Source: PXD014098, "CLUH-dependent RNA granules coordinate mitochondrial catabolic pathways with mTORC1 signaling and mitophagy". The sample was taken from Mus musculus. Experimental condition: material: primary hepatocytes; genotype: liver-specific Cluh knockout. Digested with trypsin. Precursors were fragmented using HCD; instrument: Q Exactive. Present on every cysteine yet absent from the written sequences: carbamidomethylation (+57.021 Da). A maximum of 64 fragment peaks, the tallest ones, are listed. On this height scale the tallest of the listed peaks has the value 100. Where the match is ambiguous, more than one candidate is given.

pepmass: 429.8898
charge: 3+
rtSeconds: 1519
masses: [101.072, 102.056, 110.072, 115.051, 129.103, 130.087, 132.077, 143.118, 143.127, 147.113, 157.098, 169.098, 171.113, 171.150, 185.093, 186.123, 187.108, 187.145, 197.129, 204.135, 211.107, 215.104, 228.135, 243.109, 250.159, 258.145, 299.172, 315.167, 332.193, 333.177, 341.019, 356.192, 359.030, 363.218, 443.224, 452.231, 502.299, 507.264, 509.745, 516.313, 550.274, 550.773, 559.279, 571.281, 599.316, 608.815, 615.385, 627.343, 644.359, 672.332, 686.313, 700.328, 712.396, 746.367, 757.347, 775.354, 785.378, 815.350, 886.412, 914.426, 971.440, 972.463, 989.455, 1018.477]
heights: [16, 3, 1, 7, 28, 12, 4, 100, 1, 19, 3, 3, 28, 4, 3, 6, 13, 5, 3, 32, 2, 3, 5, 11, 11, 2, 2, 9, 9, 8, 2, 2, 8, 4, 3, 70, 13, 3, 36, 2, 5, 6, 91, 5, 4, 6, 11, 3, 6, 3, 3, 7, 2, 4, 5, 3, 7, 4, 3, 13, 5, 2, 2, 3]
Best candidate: AVVDSRTPEEGK
Reliability: firm
Modifications: none | Theoretical neutral mass: 1286.6466 Da | Error: +0.7 ppm | Share of listed intensity explained: 70% | Bonds covered: 8 of 11 | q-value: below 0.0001 | Species: Mus musculus | Order taken from the database: S5-T7, P8-E9
Matched peaks:
m/z 102.056: imm. E
m/z 129.103: y1-H2O
m/z 130.087: y1-NH3
m/z 143.118: a2
m/z 147.113: y1
m/z 171.113: b2
m/z 186.123: y2-H2O
m/z 187.108: y2-NH3
m/z 204.135: y2
m/z 215.104: int(VD)
m/z 315.167: y3-H2O
m/z 333.177: y3
m/z 356.192: b7-H2O^2+
m/z 443.224: y8-H2O^2+
m/z 452.231: y8^2+
m/z 509.745: y9^2+
m/z 550.274: y10-H2O^2+
m/z 550.773: y10-H2O^2+ isotope
m/z 559.279: y5
m/z 571.281: b11^2+
m/z 608.815: y11^2+
m/z 1018.477: y9